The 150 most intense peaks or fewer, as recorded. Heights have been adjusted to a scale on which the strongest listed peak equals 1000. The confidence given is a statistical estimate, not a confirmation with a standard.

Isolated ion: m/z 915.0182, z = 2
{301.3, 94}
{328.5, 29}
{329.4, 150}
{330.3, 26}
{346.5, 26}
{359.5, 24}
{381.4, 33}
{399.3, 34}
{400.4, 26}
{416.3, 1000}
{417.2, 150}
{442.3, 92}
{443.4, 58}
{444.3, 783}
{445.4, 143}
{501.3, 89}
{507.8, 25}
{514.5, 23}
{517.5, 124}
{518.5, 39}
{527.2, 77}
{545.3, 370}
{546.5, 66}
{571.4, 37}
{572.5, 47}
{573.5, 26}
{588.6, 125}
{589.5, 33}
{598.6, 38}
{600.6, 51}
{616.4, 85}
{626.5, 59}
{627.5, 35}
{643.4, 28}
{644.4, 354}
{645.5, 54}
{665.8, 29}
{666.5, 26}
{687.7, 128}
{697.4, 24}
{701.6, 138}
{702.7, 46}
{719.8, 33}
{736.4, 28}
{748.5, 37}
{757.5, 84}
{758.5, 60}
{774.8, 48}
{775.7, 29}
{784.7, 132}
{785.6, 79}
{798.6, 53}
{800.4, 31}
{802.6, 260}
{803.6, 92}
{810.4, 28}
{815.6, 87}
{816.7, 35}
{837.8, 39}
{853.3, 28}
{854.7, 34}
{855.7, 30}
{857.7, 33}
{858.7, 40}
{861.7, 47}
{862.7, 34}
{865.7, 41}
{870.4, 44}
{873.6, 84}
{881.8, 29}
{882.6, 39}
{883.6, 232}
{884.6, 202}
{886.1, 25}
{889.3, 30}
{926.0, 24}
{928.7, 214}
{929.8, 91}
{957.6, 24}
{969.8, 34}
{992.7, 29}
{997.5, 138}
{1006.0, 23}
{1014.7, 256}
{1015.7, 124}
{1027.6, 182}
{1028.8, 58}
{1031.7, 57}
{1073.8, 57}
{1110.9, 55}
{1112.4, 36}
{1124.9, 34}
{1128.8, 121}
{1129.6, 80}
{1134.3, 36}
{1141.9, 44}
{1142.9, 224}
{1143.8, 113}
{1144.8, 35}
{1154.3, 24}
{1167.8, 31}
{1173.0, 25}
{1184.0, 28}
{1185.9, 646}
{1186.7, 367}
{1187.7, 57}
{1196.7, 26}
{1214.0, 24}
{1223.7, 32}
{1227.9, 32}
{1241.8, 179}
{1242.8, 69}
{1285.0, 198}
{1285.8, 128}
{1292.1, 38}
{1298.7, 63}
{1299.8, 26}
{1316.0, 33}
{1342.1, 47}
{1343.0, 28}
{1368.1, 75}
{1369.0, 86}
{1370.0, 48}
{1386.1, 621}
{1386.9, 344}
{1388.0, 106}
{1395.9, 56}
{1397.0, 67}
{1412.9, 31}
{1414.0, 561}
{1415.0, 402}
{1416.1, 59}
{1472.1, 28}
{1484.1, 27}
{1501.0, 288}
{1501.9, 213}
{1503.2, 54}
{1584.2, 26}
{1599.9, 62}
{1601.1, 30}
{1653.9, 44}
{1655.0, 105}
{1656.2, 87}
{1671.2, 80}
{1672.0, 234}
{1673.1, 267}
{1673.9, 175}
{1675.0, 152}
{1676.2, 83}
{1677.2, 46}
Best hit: [TMT6plex]-VDTVGTVLQVGDGIAR
Confidence in the match: 99%
Modified residues: a TMT 6/10/11-plex tag on the N-terminus; Calculated mass: 1828.0257 Da; Intensity explained: 66%; From protein: ATPase F1/V1/A1 complex alpha/beta subunit N-terminal domain-containing protein (PCAL00307_LOCUS3407, A0A7S4E463); Taxon: Pelagomonas calceolata; Precursor neutral mass: 1828.022 Da
Fragment matches: a1 = 301.3; b1 = 329.4; y3 = 359.5; y4 or a2 = 416.3; b2 = 444.3; b2 isotope = 445.4; a3 = 517.5; b3 = 545.3; b3 isotope = 546.5; y6-NH3 = 571.4; y6 = 588.6; y6 isotope = 589.5; b4-H2O = 626.5; b4 = 644.4; b4 isotope = 645.5; y7 = 687.7; b5 = 701.6; b5 isotope = 702.7; b6-H2O = 784.7; b6-H2O isotope = 785.6; y8-NH3 = 798.6; b6 = 802.6; b6 isotope = 803.6; y8 = 815.6; y8 isotope = 816.7; a7 = 873.6; b7-H2O = 883.6; y9 = 928.7; y9 isotope = 929.8; b8 = 1014.7; b8 isotope = 1015.7; y10 = 1027.6; y10 isotope = 1028.8; b9-H2O = 1124.9; y11 = 1128.8; y11 isotope = 1129.6; b9 = 1142.9; b9 isotope = 1143.8; y12-H2O = 1167.8; y12 = 1185.9; b10 = 1241.8; b10 isotope = 1242.8; y13 = 1285.0; y13 isotope = 1285.8; y14 = 1386.1; y14 isotope = 1386.9; b12-H2O = 1395.9; b12 = 1414.0; b12 isotope = 1415.0; y15 = 1501.0; y15 isotope = 1501.9; b14 = 1584.2; b15 = 1655.0; b15 isotope = 1656.2

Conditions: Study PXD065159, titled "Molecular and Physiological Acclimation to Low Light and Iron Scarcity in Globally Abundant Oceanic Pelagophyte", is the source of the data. Taxon: Pelagomonas calceolata. Sample details: strain: CCMP1756; material: cells; medium: Aquil synthetic seawater; mixed conditions: iron replete, deplete and resupply at high and low light, day and night, plus pooled reference; fraction: 10. Proteolytic enzyme: trypsin. The fragmentation method was CID, and the measurements were made on LTQ Orbitrap Velos. Low-resolution MS/MS; allow 0.5 m/z on fragment masses.